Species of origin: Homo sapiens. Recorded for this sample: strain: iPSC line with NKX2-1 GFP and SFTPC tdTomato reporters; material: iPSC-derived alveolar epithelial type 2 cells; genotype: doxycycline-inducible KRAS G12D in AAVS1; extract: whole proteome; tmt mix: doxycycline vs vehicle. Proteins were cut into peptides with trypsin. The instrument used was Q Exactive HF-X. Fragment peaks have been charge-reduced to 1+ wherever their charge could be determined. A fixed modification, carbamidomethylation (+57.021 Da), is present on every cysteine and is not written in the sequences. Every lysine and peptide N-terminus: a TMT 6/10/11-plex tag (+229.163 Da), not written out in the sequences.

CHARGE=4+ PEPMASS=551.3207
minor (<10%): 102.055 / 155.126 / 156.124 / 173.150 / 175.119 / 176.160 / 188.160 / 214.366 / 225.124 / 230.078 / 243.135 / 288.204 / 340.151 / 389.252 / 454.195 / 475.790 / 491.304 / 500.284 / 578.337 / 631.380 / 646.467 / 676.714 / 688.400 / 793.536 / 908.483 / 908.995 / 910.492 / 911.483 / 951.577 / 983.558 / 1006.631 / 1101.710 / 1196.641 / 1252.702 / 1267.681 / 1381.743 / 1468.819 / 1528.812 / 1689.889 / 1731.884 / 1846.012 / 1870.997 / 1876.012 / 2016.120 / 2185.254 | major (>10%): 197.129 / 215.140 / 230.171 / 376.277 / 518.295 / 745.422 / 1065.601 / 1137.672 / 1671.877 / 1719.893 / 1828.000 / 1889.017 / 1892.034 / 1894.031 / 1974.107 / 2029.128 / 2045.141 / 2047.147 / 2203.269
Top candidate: SKFEDMAKSDK 0.90
Molecular formula: C86[13C]16H168N18[15N]4O28S
Precursor error: -0.0 ppm
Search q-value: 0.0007
Source protein: High mobility group protein B2 (HMGB2, P26583)
Observed mass: 2201.254 Da
Residues the ladder does not order: S1-K2
Peak assignments:
mz,ion
376.277,y1 +K
491.304,y2 +D
578.337,y3 +S
1006.631,y5 +AK
1137.672,y6 +M
1252.702,y7 +D
1381.743,y8 +E
1528.812,y9 +F
475.790,b4²⁺
1065.601,b5 +D
1196.641,b6 +M
1267.681,b7 +A
646.467,a2
793.536,a3
102.055,immonium E
230.171,intact tag